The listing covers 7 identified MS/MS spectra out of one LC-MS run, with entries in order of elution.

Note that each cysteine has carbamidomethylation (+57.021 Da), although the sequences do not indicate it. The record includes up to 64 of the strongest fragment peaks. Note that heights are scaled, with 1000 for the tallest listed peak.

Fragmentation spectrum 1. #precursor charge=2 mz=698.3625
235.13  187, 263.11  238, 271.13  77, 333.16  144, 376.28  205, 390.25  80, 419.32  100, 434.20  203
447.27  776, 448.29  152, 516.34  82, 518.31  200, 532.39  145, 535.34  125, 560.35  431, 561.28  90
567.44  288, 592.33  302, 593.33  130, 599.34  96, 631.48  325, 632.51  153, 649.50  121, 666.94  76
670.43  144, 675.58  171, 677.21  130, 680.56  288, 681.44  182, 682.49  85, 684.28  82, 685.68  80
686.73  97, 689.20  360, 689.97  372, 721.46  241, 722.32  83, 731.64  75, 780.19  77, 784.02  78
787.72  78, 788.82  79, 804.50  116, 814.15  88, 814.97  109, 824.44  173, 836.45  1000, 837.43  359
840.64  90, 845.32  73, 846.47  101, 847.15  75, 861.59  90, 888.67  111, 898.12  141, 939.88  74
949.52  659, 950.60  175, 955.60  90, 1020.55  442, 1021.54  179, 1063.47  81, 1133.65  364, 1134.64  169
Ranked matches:
  YVLAIDEGTTSAR	99%
Peaks accounted for: 836.45 (y(8)) | 447.27 (b(4)) | 949.52 (y(9)) | 1020.55 (y(10)) | 560.35 (b(5)) | 1133.65 (y(11)) | 689.20 (precursor-H2O(2+)) | 837.43 (y(8) M+1) | 592.33 (y(6)) | 567.44 (y(11)(2+)) | 721.46 (y(7)) | 263.11 (b(2)) | 376.28 (b(3)) | 434.20 (y(4)) | 518.31 (y(5)-NH3) | 235.13 (a(2)) | 1021.54 (y(10) M+1) | 950.60 (y(9) M+1) | 1134.64 (y(11) M+1) | 448.29 (b(4) M+1) | 532.39 (a(5)) | 333.16 (y(3)) | 593.33 (y(6) M+1) | 535.34 (y(5)) | 804.50 (b(7)) | 419.32 (a(4)) | 561.28 (b(5) M+1) | 861.59 (b(8)) | 722.32 (y(7) M+1) | 1063.47 (b(10))

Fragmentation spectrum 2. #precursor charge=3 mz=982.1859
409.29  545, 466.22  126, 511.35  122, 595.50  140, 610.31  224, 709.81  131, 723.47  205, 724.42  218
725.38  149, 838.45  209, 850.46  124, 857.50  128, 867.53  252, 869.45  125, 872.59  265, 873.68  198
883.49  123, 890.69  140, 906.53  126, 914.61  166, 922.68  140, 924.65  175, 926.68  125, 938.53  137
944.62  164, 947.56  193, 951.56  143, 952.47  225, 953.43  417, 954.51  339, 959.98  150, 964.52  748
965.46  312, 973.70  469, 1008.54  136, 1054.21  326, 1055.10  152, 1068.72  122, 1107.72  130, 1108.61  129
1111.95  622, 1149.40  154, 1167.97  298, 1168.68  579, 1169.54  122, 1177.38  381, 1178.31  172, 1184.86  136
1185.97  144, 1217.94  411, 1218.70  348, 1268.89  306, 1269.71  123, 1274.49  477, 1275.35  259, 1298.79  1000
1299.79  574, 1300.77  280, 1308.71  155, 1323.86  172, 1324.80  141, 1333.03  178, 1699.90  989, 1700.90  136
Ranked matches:
  GQLVLVLDSDGNTTLLDRPIHYDPHR	90%
Peaks accounted for: 1111.95 (y(19)(2+)) | 409.29 (y(3)) | 1274.49 (y(22)(2+)) | 953.43 (y(16)(2+)) | 1217.94 (y(21)(2+)) | 1054.21 (y(18)(2+)) | 1268.89 (b(23)(2+)) | 1167.97 (y(20)(2+)) | 867.53 (y(14)(2+)) | 610.31 (b(6)) | 838.45 (b(8)) | 723.47 (b(7)) | 924.65 (y(15)(2+)) | 1323.86 (y(23)(2+)) | 709.81 (y(11)(2+)) | 511.35 (b(5))

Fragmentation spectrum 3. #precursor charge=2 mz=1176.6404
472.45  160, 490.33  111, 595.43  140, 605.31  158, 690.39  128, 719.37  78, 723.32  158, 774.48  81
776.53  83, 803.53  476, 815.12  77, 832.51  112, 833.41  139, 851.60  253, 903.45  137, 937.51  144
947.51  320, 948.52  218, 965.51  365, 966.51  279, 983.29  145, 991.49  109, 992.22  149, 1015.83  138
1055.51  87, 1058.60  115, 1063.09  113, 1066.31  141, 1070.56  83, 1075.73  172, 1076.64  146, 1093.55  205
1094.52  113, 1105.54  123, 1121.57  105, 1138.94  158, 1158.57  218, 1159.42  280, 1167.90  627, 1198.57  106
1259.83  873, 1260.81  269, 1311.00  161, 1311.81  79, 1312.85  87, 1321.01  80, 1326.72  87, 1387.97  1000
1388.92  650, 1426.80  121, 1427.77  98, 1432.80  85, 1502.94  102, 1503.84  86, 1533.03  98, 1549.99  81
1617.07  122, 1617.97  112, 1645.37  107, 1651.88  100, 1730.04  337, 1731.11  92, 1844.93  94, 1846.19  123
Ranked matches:
  EIKHDLNDKPFLVIWEVTR	99%
Peaks accounted for: 1387.97 (y(11)) | 1259.83 (y(10)) | 1388.92 (y(11) M+1) | 1167.90 (precursor-H2O(2+)) | 803.53 (y(6)) | 965.51 (b(8)) | 1730.04 (y(14)) | 947.51 (b(8)-H2O) | 966.51 (b(8) M+1) | 1260.81 (y(10) M+1) | 1093.55 (b(9)) | 605.31 (b(5)-H2O) | 937.51 (a(8)) | 595.43 (a(5)) | 833.41 (b(7)-NH3) | 690.39 (y(5)) | 1617.07 (y(13)) | 1094.52 (b(9) M+1) | 832.51 (b(7)-H2O) | 1617.97 (y(13) M+1) | 490.33 (b(4)-H2O) | 1502.94 (y(12)) | 1844.93 (y(15)) | 1731.11 (y(14) M+1) | 1503.84 (y(12) M+1) | 1432.80 (b(12)-H2O) | 1549.99 (b(13)) | 719.37 (b(6)-NH3)

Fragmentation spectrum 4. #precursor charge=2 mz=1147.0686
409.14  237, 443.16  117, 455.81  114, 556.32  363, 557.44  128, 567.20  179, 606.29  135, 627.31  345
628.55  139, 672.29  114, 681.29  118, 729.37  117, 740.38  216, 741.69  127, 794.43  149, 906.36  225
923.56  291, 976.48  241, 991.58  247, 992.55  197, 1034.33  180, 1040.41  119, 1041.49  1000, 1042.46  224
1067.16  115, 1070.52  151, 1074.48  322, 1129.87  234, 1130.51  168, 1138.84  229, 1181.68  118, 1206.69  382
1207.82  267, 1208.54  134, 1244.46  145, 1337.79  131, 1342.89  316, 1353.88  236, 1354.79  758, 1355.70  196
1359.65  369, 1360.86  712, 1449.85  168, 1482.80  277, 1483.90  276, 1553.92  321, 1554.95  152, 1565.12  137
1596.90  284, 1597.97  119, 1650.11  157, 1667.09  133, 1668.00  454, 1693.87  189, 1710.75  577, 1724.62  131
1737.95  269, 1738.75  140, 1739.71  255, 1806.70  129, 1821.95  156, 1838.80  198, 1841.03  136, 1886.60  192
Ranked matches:
  NLNIENLEFSQNHIAFFDK	99%
Peaks accounted for: 1206.69 (y(10)) | 556.32 (y(4)) | 627.31 (y(5)) | 1553.92 (b(13)) | 923.56 (b(8)-NH3) | 1482.80 (y(12)) | 1483.90 (y(12) M+1) | 1737.95 (b(15)) | 1207.82 (y(10) M+1) | 991.58 (y(8)) | 976.48 (y(16)(2+)) | 1353.88 (y(11)) | 740.38 (y(6)) | 992.55 (y(8) M+1) | 1821.95 (y(15)-NH3) | 1554.95 (b(13) M+1) | 1070.52 (b(9)-NH3) | 794.43 (b(7)-NH3) | 1738.75 (b(15) M+1) | 557.44 (y(4) M+1)

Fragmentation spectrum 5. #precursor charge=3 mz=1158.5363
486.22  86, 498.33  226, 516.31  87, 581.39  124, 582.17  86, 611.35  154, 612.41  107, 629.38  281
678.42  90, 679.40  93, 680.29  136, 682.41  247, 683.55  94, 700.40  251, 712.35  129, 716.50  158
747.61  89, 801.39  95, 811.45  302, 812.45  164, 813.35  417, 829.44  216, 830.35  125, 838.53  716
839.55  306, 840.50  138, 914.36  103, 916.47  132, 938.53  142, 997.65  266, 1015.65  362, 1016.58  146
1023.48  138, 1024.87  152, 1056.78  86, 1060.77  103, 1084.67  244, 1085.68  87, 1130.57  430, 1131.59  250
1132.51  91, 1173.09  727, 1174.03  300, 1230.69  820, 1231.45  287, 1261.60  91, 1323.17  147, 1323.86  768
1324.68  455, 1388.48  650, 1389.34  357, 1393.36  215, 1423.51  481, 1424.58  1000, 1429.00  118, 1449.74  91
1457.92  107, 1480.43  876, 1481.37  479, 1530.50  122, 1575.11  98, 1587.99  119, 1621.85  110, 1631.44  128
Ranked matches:
  TLSDVIAEWDPQACIQCGNCAFVCPHGVIR	90%
Peaks accounted for: 838.53 (y(7)) | 1423.51 (y(24)(2+)) | 1130.57 (b(10)) | 1015.65 (b(9)) | 839.55 (y(7) M+1) | 811.45 (b(8)-H2O) | 629.38 (b(6)) | 997.65 (b(9)-H2O) | 700.40 (b(7)) | 1131.59 (b(10) M+1) | 682.41 (b(7)-H2O) | 1084.67 (y(9)) | 498.33 (b(5)-H2O) | 829.44 (b(8)) | 812.45 (b(8)-H2O M+1) | 611.35 (b(6)-H2O) | 1024.87 (y(17)(2+)) | 1323.17 (y(22)(2+)) | 1016.58 (b(9) M+1) | 830.35 (b(8) M+1) | 581.39 (y(5)) | 914.36 (b(16)(2+)) | 683.55 (b(7)-H2O M+1) | 678.42 (y(6)) | 516.31 (b(5)) | 1085.68 (y(9) M+1)

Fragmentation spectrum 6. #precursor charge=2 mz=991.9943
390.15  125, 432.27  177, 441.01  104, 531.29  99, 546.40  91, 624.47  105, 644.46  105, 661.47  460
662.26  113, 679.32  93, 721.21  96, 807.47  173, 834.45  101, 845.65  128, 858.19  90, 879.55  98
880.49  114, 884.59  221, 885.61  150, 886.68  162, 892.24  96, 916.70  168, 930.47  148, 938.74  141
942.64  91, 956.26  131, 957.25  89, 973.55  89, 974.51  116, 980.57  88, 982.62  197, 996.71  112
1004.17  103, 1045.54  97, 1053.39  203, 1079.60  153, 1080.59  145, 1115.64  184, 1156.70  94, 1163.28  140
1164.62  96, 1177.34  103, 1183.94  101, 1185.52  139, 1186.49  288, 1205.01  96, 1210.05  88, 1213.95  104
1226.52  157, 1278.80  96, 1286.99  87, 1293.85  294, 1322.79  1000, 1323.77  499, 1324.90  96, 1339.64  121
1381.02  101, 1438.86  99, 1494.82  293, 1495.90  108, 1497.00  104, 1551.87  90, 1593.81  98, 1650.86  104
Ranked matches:
  LFEVGDPATDMYLVVEGK	99%
Peaks accounted for: 1322.79 (y(12)) | 1323.77 (y(12) M+1) | 661.47 (b(6)) | 1494.82 (y(14)) | 1053.39 (y(9)) | 432.27 (y(4)) | 807.47 (y(7)) | 930.47 (b(9)) | 938.74 (y(8)) | 390.15 (b(3)) | 1339.64 (b(12)) | 1495.90 (y(14) M+1) | 644.46 (y(6)) | 1650.86 (b(15)) | 531.29 (y(5)) | 1593.81 (y(15)) | 1045.54 (b(10)) | 546.40 (b(5)) | 1551.87 (b(14))

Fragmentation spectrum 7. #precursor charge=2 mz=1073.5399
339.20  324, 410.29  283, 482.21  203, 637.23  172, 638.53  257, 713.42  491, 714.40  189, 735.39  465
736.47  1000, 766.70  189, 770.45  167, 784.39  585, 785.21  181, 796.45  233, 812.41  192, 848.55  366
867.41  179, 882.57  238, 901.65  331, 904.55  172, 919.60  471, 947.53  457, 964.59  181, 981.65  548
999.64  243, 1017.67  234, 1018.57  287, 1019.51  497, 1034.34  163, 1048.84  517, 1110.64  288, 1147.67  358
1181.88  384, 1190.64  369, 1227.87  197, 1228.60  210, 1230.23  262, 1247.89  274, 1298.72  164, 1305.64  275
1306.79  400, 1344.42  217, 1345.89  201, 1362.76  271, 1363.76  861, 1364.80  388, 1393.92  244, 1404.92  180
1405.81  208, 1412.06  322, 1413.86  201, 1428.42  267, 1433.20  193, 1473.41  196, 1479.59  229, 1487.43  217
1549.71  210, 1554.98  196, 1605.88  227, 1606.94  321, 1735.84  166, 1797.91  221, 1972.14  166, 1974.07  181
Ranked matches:
  EGALELEGTVVEALPNAMFR	90%
Peaks accounted for: 981.65 (b(10)-H2O) | 919.60 (y(8)) | 735.39 (y(6)) | 848.55 (y(7)) | 1147.67 (y(10)) | 901.65 (y(8)-H2O) | 638.53 (y(5)) | 999.64 (b(10)) | 882.57 (b(9)-H2O) | 1605.88 (b(16)-NH3) | 482.21 (b(5)-H2O) | 1404.92 (y(13)) | 1972.14 (b(19)) | 1298.72 (b(13))

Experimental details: Sampled organism(s): Cutibacterium granulosum DSM 20700. The sample was digested using trypsin. Which instrument and fragmentation? Orbitrap Fusion Lumos and CID. Expect fragment mass errors of up to 0.5 m/z.